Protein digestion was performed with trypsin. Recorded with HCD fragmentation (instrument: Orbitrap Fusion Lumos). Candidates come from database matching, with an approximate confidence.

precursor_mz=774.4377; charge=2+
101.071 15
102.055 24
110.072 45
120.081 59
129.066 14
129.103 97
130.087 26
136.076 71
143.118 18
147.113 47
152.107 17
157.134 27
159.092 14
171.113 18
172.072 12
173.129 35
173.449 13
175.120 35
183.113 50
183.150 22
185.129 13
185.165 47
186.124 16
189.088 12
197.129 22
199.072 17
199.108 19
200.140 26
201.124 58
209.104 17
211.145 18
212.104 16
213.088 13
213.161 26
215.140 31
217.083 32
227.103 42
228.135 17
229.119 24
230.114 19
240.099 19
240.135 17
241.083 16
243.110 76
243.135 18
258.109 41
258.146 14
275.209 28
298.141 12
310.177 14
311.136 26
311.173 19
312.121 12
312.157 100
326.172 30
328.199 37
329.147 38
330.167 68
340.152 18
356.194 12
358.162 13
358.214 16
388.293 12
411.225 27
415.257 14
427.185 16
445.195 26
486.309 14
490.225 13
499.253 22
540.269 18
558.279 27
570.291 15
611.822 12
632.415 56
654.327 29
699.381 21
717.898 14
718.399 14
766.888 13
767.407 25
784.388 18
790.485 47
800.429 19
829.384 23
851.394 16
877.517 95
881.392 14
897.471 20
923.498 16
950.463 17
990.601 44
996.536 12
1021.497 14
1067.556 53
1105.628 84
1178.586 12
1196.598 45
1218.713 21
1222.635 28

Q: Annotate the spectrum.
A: 102.06 -> imm. E, 120.08 -> imm. F, 129.10 -> y1-H2O, 130.09 -> y1-NH3, 147.11 -> y1, 173.13 -> a2, 183.11 -> b2-H2O, 201.12 -> b2, 240.14 -> LSG-H2O internal, 258.15 -> LSG internal, 275.21 -> y2, 312.16 -> b3-H2O, 330.17 -> b3, 340.15 -> EID-H2O internal, 358.16 -> EID internal, 358.21 -> PFL internal, 388.29 -> y3, 445.20 -> SEID internal, 486.31 -> PFLK internal, 540.27 -> b5-H2O, 558.28 -> b5, 632.42 -> y5, 717.90 -> y13^2, 718.40 -> y13^2 13C, 790.49 -> y7, 877.52 -> y8, 990.60 -> y9, 1105.63 -> y10, 1218.71 -> y11

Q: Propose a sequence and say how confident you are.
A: LSEIDLSGTPFLKK [99%]

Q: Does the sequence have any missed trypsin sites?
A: 1, on the C-terminal side of K13.

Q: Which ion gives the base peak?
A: m/z 312.157 corresponds to b3-H2O, i.e. the first 3 residues (LSE), charge 1+ after loss of water.

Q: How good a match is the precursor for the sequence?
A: Calc. m/z 774.4376, error +0.1 ppm.

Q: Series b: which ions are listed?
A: b2, b3 and b5.